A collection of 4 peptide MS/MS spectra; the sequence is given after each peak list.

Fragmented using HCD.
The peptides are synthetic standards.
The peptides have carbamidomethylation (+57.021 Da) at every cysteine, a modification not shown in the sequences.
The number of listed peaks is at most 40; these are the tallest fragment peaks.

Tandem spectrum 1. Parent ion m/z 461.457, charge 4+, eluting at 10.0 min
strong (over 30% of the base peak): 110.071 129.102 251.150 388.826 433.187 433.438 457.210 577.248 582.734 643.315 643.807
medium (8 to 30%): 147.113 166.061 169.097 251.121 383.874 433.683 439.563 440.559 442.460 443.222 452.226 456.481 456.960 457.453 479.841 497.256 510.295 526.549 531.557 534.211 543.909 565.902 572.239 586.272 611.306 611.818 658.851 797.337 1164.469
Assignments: y1 = 147.113 | y4(2+) = 251.121 | y8(2+) = 534.211 | y9 = 1164.469 | y9(2+) = 582.734 | y9(3+) = 388.826 | y13(3+) = 531.557 | y14(3+) = 577.248 | y14(4+) = 433.187 | b2 = 251.150 | y1-18 = 129.102 | precursor-18(4+) = 456.960 | precursor-17(4+) = 457.210 | immonium H = 110.071 | y14(4+) M+1 = 433.438
Interpretation: IHNGEKPYECNHCGK, 0.90
Elemental formula: C76H115N25O25S2 | Calculated mass: 1841.7937 Da

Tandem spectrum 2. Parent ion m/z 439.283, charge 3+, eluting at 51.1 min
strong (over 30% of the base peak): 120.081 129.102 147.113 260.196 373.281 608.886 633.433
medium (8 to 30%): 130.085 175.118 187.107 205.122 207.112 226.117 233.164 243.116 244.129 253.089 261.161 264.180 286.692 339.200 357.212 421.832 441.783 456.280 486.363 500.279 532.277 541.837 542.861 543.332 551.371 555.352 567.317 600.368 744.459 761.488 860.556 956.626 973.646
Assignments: y1 = 147.113 | y2 = 260.196 | y3 = 373.281 | y4 = 486.363 | y5 = 633.433 | y6 = 761.488 | y7 = 860.556 | y8 = 973.646 | y9(2+) = 551.371 | y10(2+) = 608.886 | b4 = 456.280 | b5 = 555.352 | y1-18 = 129.102 | y1-17 = 130.085 | y6-17 = 744.459 | y8-17 = 956.626 | y9-17(2+) = 542.861 | y10-17(2+) = 600.368 | a2 = 187.107 | FL-28 internal = 233.164 | DK internal = 244.129 | FL internal = 261.161 | DKL internal = 357.212 | immonium F = 120.081
Interpretation: VDKLVQFLLLK, 0.99
Elemental formula: C64H110N14O15 | Calculated mass: 1314.8275 Da

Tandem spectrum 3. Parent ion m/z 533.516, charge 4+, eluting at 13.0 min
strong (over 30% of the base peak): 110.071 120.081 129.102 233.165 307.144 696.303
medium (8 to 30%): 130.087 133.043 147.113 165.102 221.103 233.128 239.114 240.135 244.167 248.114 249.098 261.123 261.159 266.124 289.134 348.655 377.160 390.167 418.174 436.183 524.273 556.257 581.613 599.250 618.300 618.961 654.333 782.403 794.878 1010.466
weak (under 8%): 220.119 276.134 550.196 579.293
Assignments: y1 = 147.113 | y2 = 307.144 | y3 = 436.183 | y4 = 599.250 | y5 = 696.303 | y5(2+) = 348.655 | y8 = 1010.466 | y9(2+) = 556.257 | y14(3+) = 581.613 | b2 = 261.159 | b5 = 654.333 | y1-18 = 129.102 | y1-17 = 130.087 | y2-18 = 289.134 | y3-18 = 418.174 | y13-17(2+) = 794.878 | a2 = 233.165 | TH-18 internal = 221.103 | PY-28 internal = 233.128 | TH internal = 239.114 | PY internal = 261.123 | QH internal = 266.124 | FQ internal = 276.134 | PYE internal = 390.167 | PYEC internal = 550.196 | immonium H = 110.071 | immonium F = 120.081 | immonium C(cam) = 133.043
Interpretation: LFQHQKTHTGEKPYECK, 0.99
Elemental formula: C94H143N27O28S | Calculated mass: 2130.0317 Da

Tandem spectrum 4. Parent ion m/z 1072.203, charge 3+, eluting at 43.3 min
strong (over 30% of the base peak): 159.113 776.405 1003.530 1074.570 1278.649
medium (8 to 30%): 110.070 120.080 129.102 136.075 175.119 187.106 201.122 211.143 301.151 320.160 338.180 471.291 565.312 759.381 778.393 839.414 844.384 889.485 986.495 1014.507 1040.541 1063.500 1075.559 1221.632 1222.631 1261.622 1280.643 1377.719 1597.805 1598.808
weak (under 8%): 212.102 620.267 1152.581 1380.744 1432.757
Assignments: y1 = 175.119 | y2 = 338.180 | y4 = 565.312 | y6 = 776.405 | y7 = 889.485 | y8 = 1003.530 | y9 = 1074.570 | y10 = 1221.632 | y11 = 1278.649 | y12 = 1377.719 | y14 = 1597.805 | b2 = 187.106 | b3 = 301.151 | b12 = 1261.622 | y6-17 = 759.381 | y8-17 = 986.495 | a2 = 159.113 | LP internal = 211.143 | PN internal = 212.102 | GYV internal = 320.160 | immonium F = 120.080 | immonium Y = 136.075 | y10 M+1 = 1222.631 | y14 M+1 = 1598.808
Interpretation: SVNSSTMVAQQKNLEGYVGFANLPNQVYR, 0.99
Elemental formula: C140H220N40O45S | Calculated mass: 3213.5877 Da